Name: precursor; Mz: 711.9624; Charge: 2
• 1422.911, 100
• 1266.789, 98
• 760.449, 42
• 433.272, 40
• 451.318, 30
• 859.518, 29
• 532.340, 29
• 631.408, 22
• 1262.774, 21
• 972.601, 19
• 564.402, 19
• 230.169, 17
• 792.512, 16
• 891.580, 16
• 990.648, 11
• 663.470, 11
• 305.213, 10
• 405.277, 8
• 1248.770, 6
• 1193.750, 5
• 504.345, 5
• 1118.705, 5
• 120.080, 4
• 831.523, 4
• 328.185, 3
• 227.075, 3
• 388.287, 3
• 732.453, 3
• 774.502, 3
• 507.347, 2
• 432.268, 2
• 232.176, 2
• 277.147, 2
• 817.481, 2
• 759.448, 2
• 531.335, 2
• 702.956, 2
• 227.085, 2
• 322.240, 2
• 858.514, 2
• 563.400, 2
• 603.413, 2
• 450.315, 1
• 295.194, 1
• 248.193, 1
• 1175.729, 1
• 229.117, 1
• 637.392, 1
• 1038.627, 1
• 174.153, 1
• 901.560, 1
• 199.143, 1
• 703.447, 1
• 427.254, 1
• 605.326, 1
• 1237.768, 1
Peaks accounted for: 199.143 (internal VV), 229.117 (internal VE), 305.213 (intact tag), 328.185 (internal VVE), 405.277 (a1), 427.254 (internal VVEV), 433.272 (b1), 451.318 (y1), 504.345 (a2), 532.340 (b2), 564.402 (y2), 603.413 (a3), 631.408 (b3), 663.470 (y3), 702.956 (prec-H2O²⁺), 703.447 (prec-NH3²⁺), 732.453 (a4), 760.449 (b4), 774.502 (y4-H2O), 792.512 (y4), 831.523 (a5), 859.518 (b5), 891.580 (y5), 972.601 (b6), 990.648 (y6), 1422.911 (prec)
Candidates: {"(tmtpro)-QVVEVIK(tmtpro)": "80%", "(tmtpro)-QVVEVLK(tmtpro)": "20%"}
I/L variants: identical fragment masses.

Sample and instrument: Protease: trypsin. For these measurements the instrument was Orbitrap Exploris 480. Charge deconvolution was applied to those fragments whose charge was readable.